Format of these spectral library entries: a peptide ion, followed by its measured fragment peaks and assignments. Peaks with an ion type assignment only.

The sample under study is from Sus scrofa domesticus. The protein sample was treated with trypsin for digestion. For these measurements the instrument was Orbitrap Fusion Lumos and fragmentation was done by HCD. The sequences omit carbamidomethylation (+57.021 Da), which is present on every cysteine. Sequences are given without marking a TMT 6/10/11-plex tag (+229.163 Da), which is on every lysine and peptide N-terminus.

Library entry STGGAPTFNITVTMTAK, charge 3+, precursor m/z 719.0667
m/z 120.081 intensité 36 imm F
m/z 230.170 intensité 100 intact tag
m/z 262.118 intensité 11 internal FN
m/z 376.276 intensité 67 y1
m/z 447.313 intensité 26 y2
m/z 460.219 intensité 11 internal PTFN
m/z 532.293 intensité 25 b4
m/z 548.361 intensité 28 y3
m/z 575.335 intensité 26 a5
m/z 603.330 intensité 81 b5
m/z 679.401 intensité 15 y4
m/z 762.435 intensité 24 y5-18
m/z 780.448 intensité 22 y5
m/z 783.420 intensité 24 b7-18
m/z 801.430 intensité 32 b7
m/z 948.497 intensité 14 b8
m/z 1062.541 intensité 23 b9
ID confidence: 99%

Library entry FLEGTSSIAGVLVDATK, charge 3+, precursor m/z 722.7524
m/z 120.081 intensité 15 imm F
m/z 230.170 intensité 100 intact tag
m/z 376.276 intensité 54 y1
m/z 477.324 intensité 20 y2
m/z 548.361 intensité 29 y3
m/z 619.365 intensité 15 b3
m/z 663.387 intensité 31 y4
m/z 676.387 intensité 13 b4
m/z 762.456 intensité 22 y5
m/z 777.434 intensité 11 b5
m/z 846.456 intensité 12 b6-18
m/z 864.466 intensité 14 b6
m/z 875.541 intensité 9 y6
m/z 933.487 intensité 37 b7-18
m/z 951.498 intensité 34 b7
m/z 1064.581 intensité 10 b8
m/z 1192.641 intensité 24 b10
ID confidence: 98%

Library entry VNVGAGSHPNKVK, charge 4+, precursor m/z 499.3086
m/z 110.071 intensité 47 imm H
m/z 230.170 intensité 100 intact tag
m/z 301.243 intensité 7 a1
m/z 329.238 intensité 16 b1
m/z 376.275 intensité 50 y1
m/z 416.805 intensité 8 y3^2+
m/z 443.282 intensité 33 b2
m/z 473.826 intensité 17 y4^2+
m/z 475.344 intensité 10 y2
m/z 514.354 intensité 11 a3
m/z 522.352 intensité 98 y5^2+
m/z 542.350 intensité 10 b3
m/z 599.370 intensité 31 b4
m/z 727.430 intensité 28 b6
m/z 786.466 intensité 18 a7
m/z 796.449 intensité 11 b7-18
m/z 814.460 intensité 24 b7
m/z 1043.696 intensité 6 y5
ID confidence: 99%

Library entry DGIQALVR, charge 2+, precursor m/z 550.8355
m/z 158.092 intensité 9 y1-17
m/z 175.119 intensité 53 y1
m/z 230.170 intensité 100 intact tag
m/z 345.197 intensité 18 b1
m/z 402.219 intensité 12 b2
m/z 487.308 intensité 11 a3
m/z 515.303 intensité 31 b3
m/z 643.361 intensité 46 b4
m/z 686.403 intensité 12 a5
m/z 714.398 intensité 60 b5
m/z 756.471 intensité 42 y7
m/z 827.482 intensité 20 b6
ID confidence: 99%

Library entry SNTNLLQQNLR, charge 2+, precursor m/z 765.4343
m/z 158.092 intensité 9 y1-17
m/z 175.119 intensité 41 y1
m/z 230.170 intensité 100 intact tag
m/z 289.207 intensité 10 a1
m/z 317.202 intensité 12 b1
m/z 431.246 intensité 12 b2
m/z 504.298 intensité 9 a3
m/z 532.294 intensité 11 b3
m/z 618.341 intensité 8 a4
m/z 646.336 intensité 57 b4
m/z 731.424 intensité 20 a5
m/z 759.419 intensité 45 b5
m/z 771.446 intensité 10 y6
m/z 872.503 intensité 24 b6
m/z 1000.560 intensité 11 b7
m/z 1099.619 intensité 9 y9
ID confidence: 99%

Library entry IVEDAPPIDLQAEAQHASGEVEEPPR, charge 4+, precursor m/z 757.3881
m/z 110.071 intensité 8 imm H
m/z 175.119 intensité 9 y1
m/z 201.123 intensité 4 internal VE-28
m/z 229.118 intensité 3 internal VE
m/z 230.170 intensité 33 intact tag
m/z 255.145 intensité 3 y2-17
m/z 315.259 intensité 8 a1
m/z 326.171 intensité 11 internal PID
m/z 343.254 intensité 16 b1
m/z 352.198 intensité 8 y3-17
m/z 369.224 intensité 22 y3
m/z 423.224 intensité 10 internal PPID
m/z 442.323 intensité 10 b2
m/z 498.267 intensité 5 y4
m/z 571.366 intensité 10 b3
m/z 627.309 intensité 3 y5
m/z 686.393 intensité 100 b4
m/z 726.378 intensité 4 y6
m/z 912.442 intensité 5 y8
m/z 999.474 intensité 15 y9
m/z 1070.511 intensité 16 y10
m/z 1207.570 intensité 9 y11
m/z 1406.663 intensité 3 y13
ID confidence: 99%